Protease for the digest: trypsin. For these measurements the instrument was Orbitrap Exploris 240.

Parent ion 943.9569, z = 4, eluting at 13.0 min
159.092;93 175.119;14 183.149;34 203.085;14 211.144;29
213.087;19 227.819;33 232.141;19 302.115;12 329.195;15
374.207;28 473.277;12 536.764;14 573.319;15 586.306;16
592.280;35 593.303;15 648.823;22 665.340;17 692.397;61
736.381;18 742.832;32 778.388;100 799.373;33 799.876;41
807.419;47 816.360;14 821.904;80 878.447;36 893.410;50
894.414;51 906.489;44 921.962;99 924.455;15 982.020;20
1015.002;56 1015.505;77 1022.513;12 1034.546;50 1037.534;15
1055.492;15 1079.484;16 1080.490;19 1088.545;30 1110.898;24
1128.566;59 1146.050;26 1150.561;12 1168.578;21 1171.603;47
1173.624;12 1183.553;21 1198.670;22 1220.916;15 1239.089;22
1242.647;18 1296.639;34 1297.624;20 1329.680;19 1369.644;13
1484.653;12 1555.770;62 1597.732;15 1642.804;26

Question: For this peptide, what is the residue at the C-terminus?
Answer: Arginine, written R.

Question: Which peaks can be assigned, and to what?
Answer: y1 175.119, y3 329.195, y5 573.319, y6 736.381, y7 807.419, y8 906.489, y9 1034.546, y10 1171.603, y10++ 586.306, y11 1242.647, y12 1329.680, y12++ 665.340, y14 1555.770, y14++ 778.388, y15 1642.804, y15++ 821.904, y16++ 878.447, y17++ 921.962, y18++ 1015.002, y19++ 1088.545, y20++ 1146.050, y21++ 1239.089, b2 211.144, b10 1037.534, b11 1168.578, b12 1296.639, b12++ 648.823, b14 1597.732, b14++ 799.373, b11-H2O 1150.561, a2 183.149, internal PD 213.087, internal WD 302.115, imm W 159.092, b14++ 13C 799.876, y18++ 13C 1015.505

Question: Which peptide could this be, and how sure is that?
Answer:
#1 LPDSGLRSPNMQWDFWSLSPESAHQVAYLMGPR 0.99